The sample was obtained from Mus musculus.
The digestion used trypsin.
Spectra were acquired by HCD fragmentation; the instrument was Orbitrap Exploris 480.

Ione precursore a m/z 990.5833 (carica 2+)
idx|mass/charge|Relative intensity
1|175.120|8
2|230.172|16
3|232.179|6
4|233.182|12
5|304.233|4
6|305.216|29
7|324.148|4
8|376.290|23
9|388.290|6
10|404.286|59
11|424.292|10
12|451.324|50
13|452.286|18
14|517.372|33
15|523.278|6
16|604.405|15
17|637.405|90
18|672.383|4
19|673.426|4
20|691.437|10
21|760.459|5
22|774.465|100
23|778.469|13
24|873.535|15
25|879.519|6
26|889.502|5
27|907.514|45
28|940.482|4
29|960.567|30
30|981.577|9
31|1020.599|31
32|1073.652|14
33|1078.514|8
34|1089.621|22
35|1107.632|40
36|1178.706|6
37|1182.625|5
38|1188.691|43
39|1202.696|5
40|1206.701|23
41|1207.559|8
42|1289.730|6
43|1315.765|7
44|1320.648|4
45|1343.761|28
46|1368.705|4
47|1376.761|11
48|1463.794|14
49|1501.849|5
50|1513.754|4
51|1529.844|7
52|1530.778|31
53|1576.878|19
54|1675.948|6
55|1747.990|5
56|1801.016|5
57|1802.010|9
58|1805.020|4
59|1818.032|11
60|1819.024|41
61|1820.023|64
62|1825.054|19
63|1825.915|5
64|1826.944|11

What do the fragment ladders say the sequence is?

With a charge of 2+, the precursor at m/z 990.5833 amounts to 1979.152 Da as a neutral molecule.

Beginning at water plus a proton (19.018), read the y ions from the C-terminus:
y1 451.324: +432.306 = K(+304.21)
y2 637.405: +186.081 = W
y3 774.465: +137.060 = H
y4 873.535: +99.070 = V
y5 960.567: +87.032 = S
y6 1073.652: +113.085 = L/I
y7 1202.696: +129.044 = E
y8 1289.730: +87.034 = S
y9 1376.761: +87.031 = S
y10 1463.794: +87.033 = S
y11 1576.878: +113.084 = L/I
Spacing between the final y ion and MH+: 403.28 = V with the terminal +304.21

In the b series, reading runs from the N-terminus and begins at a proton (1.007):
b1 404.286: +403.279 = V with the terminal +304.21
b2 517.372: +113.086 = L/I
b3 604.405: +87.033 = S
b4 691.437: +87.032 = S
b5 778.469: +87.032 = S
b6 907.514: +129.045 = E
b7 1020.599: +113.085 = L/I
b8 1107.632: +87.033 = S
b9 1206.701: +99.069 = V
b10 1343.761: +137.060 = H
b11 1529.844: +186.083 = W
From the last b ion to the whole peptide (MH+, less water): 432.30 = K(+304.21)

Spectrum assigned to [TMTpro]-VLSSSEISVHWK[TMTpro] (calc. 1979.134 Da). Telling L from I takes more than these masses.

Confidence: 99%
Annotated peaks: 305.216 is tag ion; 324.148 is int(HW); 376.290 is a1; 404.286 is b1; 451.324 is y1; 517.372 is b2; 604.405 is b3; 637.405 is y2; 672.383 is b10^2; 673.426 is b4-H2O; 691.437 is b4; 760.459 is b5-H2O; 774.465 is y3; 778.469 is b5; 873.535 is y4; 879.519 is a6; 889.502 is b6-H2O; 907.514 is b6; 960.567 is y5; 981.577 is precursor-H2O^2; 1020.599 is b7; 1073.652 is y6; 1089.621 is b8-H2O; 1107.632 is b8; 1178.706 is a9; 1188.691 is b9-H2O; 1202.696 is y7; 1206.701 is b9; 1289.730 is y8; 1315.765 is a10; 1343.761 is b10; 1376.761 is y9; 1463.794 is y10; 1501.849 is a11; 1529.844 is b11; 1576.878 is y11
Probably mixed in: [TMTpro]-FPLIEQTYYPNHR [z=2] - 175.120 is y1; 523.278 is y4; 1078.514 is y8; 1207.559 is y9; 1320.648 is y10; 1530.778 is y12